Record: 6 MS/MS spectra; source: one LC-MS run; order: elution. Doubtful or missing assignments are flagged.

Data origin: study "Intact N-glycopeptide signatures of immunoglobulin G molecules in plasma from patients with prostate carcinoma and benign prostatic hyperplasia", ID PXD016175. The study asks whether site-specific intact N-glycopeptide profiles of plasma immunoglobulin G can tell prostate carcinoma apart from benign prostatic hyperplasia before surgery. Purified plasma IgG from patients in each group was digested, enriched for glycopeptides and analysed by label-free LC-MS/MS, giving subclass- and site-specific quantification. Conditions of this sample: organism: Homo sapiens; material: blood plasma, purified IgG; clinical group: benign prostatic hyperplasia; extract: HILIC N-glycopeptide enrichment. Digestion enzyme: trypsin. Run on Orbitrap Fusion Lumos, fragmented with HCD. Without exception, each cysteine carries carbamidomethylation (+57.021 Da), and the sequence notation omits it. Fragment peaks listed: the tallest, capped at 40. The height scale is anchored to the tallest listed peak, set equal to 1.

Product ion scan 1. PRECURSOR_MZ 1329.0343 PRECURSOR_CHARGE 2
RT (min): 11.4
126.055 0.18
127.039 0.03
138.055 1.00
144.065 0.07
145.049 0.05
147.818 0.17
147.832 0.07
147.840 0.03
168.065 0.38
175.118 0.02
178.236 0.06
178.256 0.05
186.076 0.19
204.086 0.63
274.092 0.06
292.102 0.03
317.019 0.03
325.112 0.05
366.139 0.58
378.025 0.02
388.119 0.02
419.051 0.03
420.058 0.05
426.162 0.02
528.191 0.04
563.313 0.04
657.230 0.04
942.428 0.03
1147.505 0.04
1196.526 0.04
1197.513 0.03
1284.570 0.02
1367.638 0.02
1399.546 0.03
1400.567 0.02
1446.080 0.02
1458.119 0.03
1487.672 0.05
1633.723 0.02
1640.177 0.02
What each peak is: -
Plausible peptides: none found
Neutral mass: 2656.054 Da

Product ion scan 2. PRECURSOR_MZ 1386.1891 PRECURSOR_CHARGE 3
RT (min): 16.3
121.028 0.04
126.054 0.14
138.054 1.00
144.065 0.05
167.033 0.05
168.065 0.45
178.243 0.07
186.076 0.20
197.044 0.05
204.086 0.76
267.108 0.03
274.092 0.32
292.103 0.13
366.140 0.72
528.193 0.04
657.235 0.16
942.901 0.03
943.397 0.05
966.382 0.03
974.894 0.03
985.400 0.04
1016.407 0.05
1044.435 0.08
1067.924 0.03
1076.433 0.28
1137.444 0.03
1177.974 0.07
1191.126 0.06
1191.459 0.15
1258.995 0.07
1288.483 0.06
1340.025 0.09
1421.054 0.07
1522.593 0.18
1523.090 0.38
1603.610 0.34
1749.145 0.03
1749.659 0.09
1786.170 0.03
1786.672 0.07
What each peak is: -
Plausible peptides: no reliable match
Neutral mass: 4155.545 Da

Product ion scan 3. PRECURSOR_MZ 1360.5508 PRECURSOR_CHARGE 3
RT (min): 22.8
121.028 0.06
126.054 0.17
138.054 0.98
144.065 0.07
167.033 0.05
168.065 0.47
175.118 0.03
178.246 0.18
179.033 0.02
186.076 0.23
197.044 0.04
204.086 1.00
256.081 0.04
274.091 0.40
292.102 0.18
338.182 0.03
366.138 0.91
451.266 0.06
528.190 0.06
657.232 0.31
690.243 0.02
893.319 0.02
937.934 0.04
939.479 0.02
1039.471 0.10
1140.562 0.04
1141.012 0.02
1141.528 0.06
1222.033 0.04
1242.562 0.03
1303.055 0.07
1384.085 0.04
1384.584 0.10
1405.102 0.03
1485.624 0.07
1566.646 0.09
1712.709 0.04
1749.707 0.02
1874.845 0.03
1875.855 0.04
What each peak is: HexNAc oxonium 204.086; HexNAc fragment oxonium 138.054; HexHexNAc oxonium 366.138; HexNAc-2H2O oxonium 168.065; NeuAc-H2O oxonium 274.091; HexHexNAcNeuAc oxonium 657.232; HexNAc-H2O oxonium 186.076; NeuAc oxonium 292.102; Y1^2+ 1039.471; Y5^2+ M+1 1384.584; HexNAc fragment oxonium 144.065; Y4^2+ 1303.055; Hex2HexNAc oxonium 528.190; y3 451.266; Y3^2+ 1222.033; Y0^2+ 937.934; Y0 M+1 1875.855; Y5^2+ 1384.085; y9 1140.562; y1 175.118; Y0 1874.845; y2 338.182; Y2^2+ 1141.012
Plausible peptides:
1. YNSQN[Glycan:HexNAc4Hex5NeuAc2]QSNNQFVLYR (confidence 0.90)
Theoretical neutral mass: 4078.6432 Da; Explained intensity: 84%; Cleavages seen: 4 of 14; Neutral mass: 4078.631 Da

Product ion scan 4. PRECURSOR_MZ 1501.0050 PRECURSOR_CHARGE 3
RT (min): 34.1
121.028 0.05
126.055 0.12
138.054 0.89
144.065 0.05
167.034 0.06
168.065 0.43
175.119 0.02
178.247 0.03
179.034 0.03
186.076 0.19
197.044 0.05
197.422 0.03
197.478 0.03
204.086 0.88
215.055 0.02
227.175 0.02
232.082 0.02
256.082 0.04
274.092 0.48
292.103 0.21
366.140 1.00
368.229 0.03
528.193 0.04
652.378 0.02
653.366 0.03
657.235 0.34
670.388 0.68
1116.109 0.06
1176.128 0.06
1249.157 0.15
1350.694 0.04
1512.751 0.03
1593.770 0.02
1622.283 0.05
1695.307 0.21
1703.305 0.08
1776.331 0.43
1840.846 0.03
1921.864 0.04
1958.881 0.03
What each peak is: -
Plausible peptides: unidentified
Neutral mass: 4499.993 Da

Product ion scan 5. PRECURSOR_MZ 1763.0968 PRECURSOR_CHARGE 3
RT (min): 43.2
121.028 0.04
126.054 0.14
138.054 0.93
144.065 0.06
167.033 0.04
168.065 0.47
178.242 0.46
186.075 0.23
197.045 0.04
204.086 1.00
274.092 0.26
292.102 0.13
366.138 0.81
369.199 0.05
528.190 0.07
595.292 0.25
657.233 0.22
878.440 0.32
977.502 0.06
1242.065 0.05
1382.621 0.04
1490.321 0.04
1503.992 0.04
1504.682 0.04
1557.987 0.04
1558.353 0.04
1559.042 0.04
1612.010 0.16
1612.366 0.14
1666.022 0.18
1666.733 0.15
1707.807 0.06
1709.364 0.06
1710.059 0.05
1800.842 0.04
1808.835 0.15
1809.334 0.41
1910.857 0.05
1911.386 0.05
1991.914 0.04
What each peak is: -
Plausible peptides: none found
Neutral mass: 5286.269 Da

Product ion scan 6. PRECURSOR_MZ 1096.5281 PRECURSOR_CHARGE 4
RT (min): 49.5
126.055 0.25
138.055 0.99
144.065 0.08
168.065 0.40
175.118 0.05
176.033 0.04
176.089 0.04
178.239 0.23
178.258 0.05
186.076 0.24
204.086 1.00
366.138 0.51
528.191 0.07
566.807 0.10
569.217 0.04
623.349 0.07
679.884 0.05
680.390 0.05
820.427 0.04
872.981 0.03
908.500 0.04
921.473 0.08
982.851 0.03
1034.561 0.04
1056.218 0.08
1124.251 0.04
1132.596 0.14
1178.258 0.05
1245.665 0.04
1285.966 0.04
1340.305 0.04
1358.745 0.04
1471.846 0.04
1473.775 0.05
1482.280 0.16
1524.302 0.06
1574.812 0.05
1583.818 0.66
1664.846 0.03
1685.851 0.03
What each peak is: HexNAc oxonium 204.086; HexNAc fragment oxonium 138.055; Y1^2+ 1583.818; HexHexNAc oxonium 366.138; HexNAc-2H2O oxonium 168.065; HexNAc-H2O oxonium 186.076; Y0^2+ 1482.280; b10 1132.596; b10^2+ 566.807; y8 921.473; HexNAc fragment oxonium 144.065; Y1^3+ 1056.218; Hex2HexNAc oxonium 528.191; b11^2+ 623.349; y1 175.118; b12^2+ M+1 680.390; b12^2+ 679.884; Y5^3+ 1285.966; y7 820.427; b17^2+ 908.500; b13 1471.846; y9 1034.561; b16^2+ 872.981
Plausible peptides:
1. LSLHRPALEDLLLGSEAN[Glycan:HexNAc3Hex5]LTCTLTGLR (confidence 0.90)
Theoretical neutral mass: 4382.0932 Da; Explained intensity: 82%; Cleavages seen: 10 of 26; Neutral mass: 4382.083 Da